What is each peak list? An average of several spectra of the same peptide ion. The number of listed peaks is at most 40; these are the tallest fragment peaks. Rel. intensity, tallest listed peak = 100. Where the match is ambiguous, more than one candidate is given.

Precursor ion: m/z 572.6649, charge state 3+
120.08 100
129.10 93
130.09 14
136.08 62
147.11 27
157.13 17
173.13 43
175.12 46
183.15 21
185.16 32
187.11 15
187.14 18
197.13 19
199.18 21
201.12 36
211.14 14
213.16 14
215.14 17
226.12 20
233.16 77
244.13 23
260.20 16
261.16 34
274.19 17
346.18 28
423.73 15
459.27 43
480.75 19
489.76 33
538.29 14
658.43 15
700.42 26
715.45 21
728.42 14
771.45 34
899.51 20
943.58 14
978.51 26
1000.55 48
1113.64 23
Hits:
1. IFVDKLTQAQLINGR, 0.99
Formula: C77H130N22O22 | Calculated mass: 1714.9730 Da | Intensity explained: 48% | Protein's organism: Escherichia coli
Peaks accounted for: 120.08 F immonium | 175.12 y1 | 187.14 internal LT-CO | 197.13 internal LT-H2O | 215.14 internal LT | 233.16 a2 | 244.13 internal DK | 261.16 b2 | 346.18 y3 | 459.27 y4 | 700.42 y6 | 728.42 y13++ | 771.45 y7 | 899.51 y8 | 1000.55 y9 | 1113.64 y10

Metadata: Sample from Escherichia coli. The spectra were recorded with HCD fragmentation.